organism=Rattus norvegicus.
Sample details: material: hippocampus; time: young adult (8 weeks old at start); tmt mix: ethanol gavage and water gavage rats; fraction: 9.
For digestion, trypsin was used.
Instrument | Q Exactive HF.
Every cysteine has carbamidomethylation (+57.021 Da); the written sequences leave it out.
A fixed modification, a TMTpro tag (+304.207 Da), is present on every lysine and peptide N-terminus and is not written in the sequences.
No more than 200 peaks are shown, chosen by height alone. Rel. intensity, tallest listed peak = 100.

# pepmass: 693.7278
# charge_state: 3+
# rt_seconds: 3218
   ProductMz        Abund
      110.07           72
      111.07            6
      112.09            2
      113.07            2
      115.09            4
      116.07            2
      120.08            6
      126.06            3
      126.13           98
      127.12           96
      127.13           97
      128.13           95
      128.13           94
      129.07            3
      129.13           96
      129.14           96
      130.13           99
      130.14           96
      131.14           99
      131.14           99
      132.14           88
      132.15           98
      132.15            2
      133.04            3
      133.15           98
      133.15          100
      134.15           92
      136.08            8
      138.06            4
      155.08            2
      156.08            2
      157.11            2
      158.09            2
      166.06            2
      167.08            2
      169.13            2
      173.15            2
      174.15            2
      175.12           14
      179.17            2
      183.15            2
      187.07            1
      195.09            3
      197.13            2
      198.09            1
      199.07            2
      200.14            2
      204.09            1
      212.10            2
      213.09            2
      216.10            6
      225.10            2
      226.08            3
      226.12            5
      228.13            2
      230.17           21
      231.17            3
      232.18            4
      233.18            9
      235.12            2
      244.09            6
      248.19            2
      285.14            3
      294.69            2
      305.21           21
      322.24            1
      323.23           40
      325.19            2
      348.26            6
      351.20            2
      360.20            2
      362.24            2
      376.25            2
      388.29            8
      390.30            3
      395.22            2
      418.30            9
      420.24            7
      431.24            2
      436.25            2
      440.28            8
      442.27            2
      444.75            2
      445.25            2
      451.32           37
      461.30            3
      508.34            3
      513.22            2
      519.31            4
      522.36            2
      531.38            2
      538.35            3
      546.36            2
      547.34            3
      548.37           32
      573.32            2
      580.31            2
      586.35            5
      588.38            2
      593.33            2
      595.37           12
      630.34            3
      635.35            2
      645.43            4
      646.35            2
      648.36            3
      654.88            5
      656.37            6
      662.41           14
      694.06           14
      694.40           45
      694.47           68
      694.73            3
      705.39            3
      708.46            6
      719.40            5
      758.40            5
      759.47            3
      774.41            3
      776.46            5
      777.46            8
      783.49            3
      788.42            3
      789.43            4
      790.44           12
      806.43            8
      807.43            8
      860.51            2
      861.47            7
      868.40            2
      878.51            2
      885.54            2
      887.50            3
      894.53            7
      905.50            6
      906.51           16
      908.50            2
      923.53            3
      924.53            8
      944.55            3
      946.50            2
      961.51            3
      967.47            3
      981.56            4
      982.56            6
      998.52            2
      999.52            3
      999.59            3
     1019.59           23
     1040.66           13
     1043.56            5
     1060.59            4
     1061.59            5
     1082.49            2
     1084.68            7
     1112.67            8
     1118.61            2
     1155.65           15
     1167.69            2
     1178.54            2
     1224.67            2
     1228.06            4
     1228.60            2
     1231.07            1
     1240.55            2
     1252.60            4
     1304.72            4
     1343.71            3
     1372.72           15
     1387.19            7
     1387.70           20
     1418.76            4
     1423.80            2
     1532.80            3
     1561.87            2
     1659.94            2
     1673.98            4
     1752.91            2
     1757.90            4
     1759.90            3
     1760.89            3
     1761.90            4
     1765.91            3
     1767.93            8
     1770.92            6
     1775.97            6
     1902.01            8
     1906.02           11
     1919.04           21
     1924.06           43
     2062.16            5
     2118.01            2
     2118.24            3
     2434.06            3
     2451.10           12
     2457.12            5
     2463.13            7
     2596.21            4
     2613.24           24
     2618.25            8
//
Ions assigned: {"110.07": "imm. H", "111.07": "imm. H isotope", "126.13": "reporter", "127.12": "reporter", "127.13": "reporter", "128.13": "reporter", "128.13": "reporter", "129.13": "reporter", "129.14": "reporter", "130.13": "reporter", "130.14": "reporter", "131.14": "reporter", "131.14": "reporter", "132.14": "reporter", "132.15": "reporter", "132.15": "reporter", "133.15": "reporter", "133.15": "reporter", "134.15": "reporter", "305.21": "cleaved tag", "390.30": "a1", "418.30": "b1", "451.32": "y1", "531.38": "b2", "538.35": "y2", "593.33": "b8²⁺", "595.37": "y3", "645.43": "b3", "708.46": "y4", "759.47": "b4", "860.51": "b5", "894.53": "y6", "981.56": "y7", "1118.61": "y8", "1224.67": "b9-H2O"}
Top hit: LLNNTTHSGEIGSK [firm]
Modifications: only the fixed ones
Formula: C77[13C]14H153N21[15N]4O29
Theoretical neutral mass: 2078.1617 Da
Mass error: -0.1 ppm
Share of listed intensity explained: 64%
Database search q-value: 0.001